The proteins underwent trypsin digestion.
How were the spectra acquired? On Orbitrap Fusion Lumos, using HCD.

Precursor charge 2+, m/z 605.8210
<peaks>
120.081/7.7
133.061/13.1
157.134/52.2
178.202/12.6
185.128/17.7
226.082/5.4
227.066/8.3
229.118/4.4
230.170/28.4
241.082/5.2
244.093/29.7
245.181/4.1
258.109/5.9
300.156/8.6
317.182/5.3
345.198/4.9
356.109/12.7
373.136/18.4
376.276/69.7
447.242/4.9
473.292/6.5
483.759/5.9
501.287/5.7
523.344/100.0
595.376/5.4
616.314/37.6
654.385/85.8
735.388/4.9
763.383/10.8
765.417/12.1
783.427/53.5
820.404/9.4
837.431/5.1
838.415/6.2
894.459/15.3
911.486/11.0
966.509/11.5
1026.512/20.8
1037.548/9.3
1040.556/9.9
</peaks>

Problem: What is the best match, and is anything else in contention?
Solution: AIDQEMFK(tmt) (almost certain, 99%)

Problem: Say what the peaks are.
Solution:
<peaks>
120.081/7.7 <imm(F)>
133.061/13.1 <unknown>
157.134/52.2 <a2>
178.202/12.6 <unknown>
185.128/17.7 <b2>
226.082/5.4 <unknown>
227.066/8.3 <unknown>
229.118/4.4 <int(ID)>
230.170/28.4 <tag ion>
241.082/5.2 <unknown>
244.093/29.7 <int(DQ)>
245.181/4.1 <unknown>
258.109/5.9 <int(QE)>
300.156/8.6 <b3>
317.182/5.3 <unknown>
345.198/4.9 <unknown>
356.109/12.7 <unknown>
373.136/18.4 <int(DQE)>
376.276/69.7 <y1>
447.242/4.9 <y5-H2O²⁺>
473.292/6.5 <unknown>
483.759/5.9 <unknown>
501.287/5.7 <unknown>
523.344/100.0 <y2>
595.376/5.4 <unknown>
616.314/37.6 <unknown>
654.385/85.8 <y3>
735.388/4.9 <unknown>
763.383/10.8 <unknown>
765.417/12.1 <y4-H2O>
783.427/53.5 <y4>
820.404/9.4 <unknown>
837.431/5.1 <unknown>
838.415/6.2 <unknown>
894.459/15.3 <y5-NH3>
911.486/11.0 <y5>
966.509/11.5 <unknown>
1026.512/20.8 <y6>
1037.548/9.3 <unknown>
1040.556/9.9 <unknown>
</peaks>

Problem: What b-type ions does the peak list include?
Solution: b2 and b3.

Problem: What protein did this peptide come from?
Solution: Glycine N-acyltransferase-like protein (Gm4952, Q5FW57), residues 162 to 169.